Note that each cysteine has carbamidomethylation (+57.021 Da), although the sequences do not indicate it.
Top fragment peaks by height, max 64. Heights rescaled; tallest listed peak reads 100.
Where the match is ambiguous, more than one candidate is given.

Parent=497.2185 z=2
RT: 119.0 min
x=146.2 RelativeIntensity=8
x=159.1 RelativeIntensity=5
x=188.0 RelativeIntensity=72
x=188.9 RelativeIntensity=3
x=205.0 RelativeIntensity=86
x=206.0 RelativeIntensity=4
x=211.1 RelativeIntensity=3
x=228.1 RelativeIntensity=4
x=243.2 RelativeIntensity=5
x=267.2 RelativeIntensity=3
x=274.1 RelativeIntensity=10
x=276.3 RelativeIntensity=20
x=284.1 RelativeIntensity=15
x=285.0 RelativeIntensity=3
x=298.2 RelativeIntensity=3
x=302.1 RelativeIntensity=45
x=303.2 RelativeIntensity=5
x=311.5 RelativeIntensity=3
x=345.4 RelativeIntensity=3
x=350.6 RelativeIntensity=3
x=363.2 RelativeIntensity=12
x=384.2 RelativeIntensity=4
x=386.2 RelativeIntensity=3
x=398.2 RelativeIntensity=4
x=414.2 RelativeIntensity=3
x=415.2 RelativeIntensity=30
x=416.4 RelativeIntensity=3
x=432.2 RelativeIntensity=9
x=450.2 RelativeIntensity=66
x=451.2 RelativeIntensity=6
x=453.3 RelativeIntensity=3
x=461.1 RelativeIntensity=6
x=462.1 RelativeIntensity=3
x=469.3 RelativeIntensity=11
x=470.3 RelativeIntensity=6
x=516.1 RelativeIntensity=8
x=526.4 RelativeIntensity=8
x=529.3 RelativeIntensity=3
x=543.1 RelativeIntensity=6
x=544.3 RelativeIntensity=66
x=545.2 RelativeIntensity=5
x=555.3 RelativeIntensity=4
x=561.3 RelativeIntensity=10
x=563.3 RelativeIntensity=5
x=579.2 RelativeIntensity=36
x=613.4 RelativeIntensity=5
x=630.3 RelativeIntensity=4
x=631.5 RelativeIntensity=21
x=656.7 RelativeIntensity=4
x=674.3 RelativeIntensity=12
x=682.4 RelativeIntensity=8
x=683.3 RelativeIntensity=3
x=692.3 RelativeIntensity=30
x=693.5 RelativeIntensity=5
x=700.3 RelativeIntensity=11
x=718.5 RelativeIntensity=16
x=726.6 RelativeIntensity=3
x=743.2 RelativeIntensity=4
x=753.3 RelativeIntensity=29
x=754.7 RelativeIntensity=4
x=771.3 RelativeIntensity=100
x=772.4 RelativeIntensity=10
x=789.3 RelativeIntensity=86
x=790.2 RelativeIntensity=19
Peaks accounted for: y1 +W = 205.0; y2 +A = 276.3; y3 +S = 363.2; y4 +S = 450.2; y5 +E = 579.2; y6 +I = 692.3; b2 +DW = 302.1; b3 +I = 415.2; b4 +E = 544.3; b7 +SSA = 789.3; y4-H2O = 432.2; y5-H2O = 561.3; y6-H2O = 674.3; b2-H2O = 284.1; b6-H2O = 700.3; b7-H2O = 771.3; a2 = 274.1; imm(W) = 159.1; y4 isotope = 451.2; b4 isotope = 545.2; y6 isotope = 693.5; b7-H2O isotope = 772.4; b7 isotope = 790.2
First choice: DWIESSAW
Conf.: almost certain, 99%
Mods: none; Formula: C46H60N10O15; Cleavages seen: 6 of 7; Taxon: Schizosaccharomyces pombe; Neutral mass: 992.422 Da; Order not shown by the fragments: D1-W2

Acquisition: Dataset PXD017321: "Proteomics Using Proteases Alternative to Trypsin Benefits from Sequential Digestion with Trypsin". The sample comes from Schizosaccharomyces pombe OY26. Conditions of this sample: strain: oy26; material: whole cell lysate; extract: in-gel digest with AspN. The peptides come from proteins digested with Asp-N. Instrument: LTQ Orbitrap Elite, CID. Expect fragment mass errors of up to 0.5 m/z.